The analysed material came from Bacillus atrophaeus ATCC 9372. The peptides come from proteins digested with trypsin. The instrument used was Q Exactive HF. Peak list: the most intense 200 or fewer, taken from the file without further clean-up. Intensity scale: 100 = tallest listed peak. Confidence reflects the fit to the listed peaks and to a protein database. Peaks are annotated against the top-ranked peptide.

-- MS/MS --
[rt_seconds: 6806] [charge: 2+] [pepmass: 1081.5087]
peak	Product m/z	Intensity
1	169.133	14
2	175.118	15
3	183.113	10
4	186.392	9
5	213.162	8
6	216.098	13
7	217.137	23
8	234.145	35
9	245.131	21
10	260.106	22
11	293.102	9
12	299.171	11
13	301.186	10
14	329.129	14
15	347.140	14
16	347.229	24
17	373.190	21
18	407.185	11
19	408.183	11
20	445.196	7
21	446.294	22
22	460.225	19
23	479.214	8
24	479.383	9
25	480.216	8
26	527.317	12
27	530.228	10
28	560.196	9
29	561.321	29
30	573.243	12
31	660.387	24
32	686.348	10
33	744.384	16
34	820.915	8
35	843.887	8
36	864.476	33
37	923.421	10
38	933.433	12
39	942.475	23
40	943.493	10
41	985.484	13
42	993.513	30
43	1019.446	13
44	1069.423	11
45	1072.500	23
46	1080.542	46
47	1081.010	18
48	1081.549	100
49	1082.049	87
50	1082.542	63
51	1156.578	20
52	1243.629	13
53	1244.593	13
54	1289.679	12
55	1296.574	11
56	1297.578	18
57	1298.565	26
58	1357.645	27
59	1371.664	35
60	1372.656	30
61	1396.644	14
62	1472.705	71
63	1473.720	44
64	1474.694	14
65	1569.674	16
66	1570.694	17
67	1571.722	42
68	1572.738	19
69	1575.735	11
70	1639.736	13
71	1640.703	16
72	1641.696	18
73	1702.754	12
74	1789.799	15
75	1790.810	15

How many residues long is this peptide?
Residue count: 19.

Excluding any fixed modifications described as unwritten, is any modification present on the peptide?
No modifications to list.

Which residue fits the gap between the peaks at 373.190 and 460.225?
Delta = 87.035; match: serine (S) (residue mass 87.032).

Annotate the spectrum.
y2 = 234.145; y3 = 347.229; y4 = 446.294; y5 = 561.321; y6 = 660.387; y8 = 864.476; y9 = 993.513; y10 = 1156.578; y11 = 1243.629; y12 = 1357.645; y13 = 1472.705; y14 = 1571.722; y16 = 1789.799; b2 = 245.131; b3 = 373.190; b4 = 460.225; b11 = 1298.565; b5-H2O = 573.243; a2 = 217.137; prec-H2O²⁺ = 1072.500; internal QS = 216.098; internal MQ = 260.106; internal MQS-H2O = 329.129; internal MQS = 347.140; y13 iso1 = 1473.720; y14 iso1 = 1572.738; y16 iso1 = 1790.810

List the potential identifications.
IMQSMVDNSYEGFVDVISK, probability 0.99

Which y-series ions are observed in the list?
y2, y3, y4, y5, y6, y8, y9, y10, y11, y12, y13, y14 and y16.

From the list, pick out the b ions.
b2, b3, b4 and b11.